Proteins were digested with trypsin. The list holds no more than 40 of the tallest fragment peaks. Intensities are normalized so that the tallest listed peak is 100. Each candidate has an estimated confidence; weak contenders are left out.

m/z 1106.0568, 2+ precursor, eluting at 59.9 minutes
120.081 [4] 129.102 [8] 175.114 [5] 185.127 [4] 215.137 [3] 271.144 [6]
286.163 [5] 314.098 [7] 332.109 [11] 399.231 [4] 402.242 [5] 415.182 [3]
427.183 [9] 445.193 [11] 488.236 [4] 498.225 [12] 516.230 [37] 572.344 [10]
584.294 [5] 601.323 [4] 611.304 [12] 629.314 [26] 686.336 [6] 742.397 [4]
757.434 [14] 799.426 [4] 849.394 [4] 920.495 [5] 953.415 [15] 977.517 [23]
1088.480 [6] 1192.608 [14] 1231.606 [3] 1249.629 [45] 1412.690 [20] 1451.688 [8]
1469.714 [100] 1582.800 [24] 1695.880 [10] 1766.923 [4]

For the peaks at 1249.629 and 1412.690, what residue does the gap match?
The spacing of 163.061 matches tyrosine (Y), whose residue mass is 163.063.

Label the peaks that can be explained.
  402.242 y3+ +NLR
  757.434 y7+
  920.495 y8+ +Y
  977.517 y9+ +G
  1192.608 y11+ +SQ
  1249.629 y12+ +G
  1412.690 y13+ +Y
  1469.714 y14+ +G
  1582.800 y15+ +I
  1695.880 y16+ +L
  1766.923 y17+ +A
  332.109 b3+ +DDT
  445.193 b4+ +L
  516.230 b5+ +A
  629.314 b6+ +L
  742.397 b7+ +I
  799.426 b8+ +G
  314.098 b3-H2O+
  427.183 b4-H2O+
  498.225 b5-H2O+
  611.304 b6-H2O+
  488.236 a5+
  601.323 a6+
  185.127 int(LA)
  215.137 int(TL)

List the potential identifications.
DDTLALIGYGSQGYGQGLNLR
Probability correct: 0.99